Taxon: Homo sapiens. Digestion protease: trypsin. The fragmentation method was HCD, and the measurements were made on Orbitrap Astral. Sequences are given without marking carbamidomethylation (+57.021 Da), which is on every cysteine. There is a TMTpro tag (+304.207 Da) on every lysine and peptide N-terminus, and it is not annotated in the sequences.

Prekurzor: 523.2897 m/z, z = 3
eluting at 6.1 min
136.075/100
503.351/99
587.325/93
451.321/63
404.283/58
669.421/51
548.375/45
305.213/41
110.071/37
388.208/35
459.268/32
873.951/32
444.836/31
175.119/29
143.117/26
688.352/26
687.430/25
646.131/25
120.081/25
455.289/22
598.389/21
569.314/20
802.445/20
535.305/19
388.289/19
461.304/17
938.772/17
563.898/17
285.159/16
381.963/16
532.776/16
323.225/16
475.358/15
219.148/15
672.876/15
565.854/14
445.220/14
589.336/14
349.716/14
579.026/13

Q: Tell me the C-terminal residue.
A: It is arginine (R).

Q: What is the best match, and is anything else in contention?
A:
1. VVPSYMQAVNR - 99%

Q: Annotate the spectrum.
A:
  175.119 y1
  459.268 y4
  587.325 y5
  404.283 b1
  503.351 b2
  687.430 b4
  669.421 b4-H2O
  475.358 a2
  136.075 imm Y
  305.213 intact tag

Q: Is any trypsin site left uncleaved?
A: No site was missed.

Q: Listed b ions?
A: b1, b2 and b4.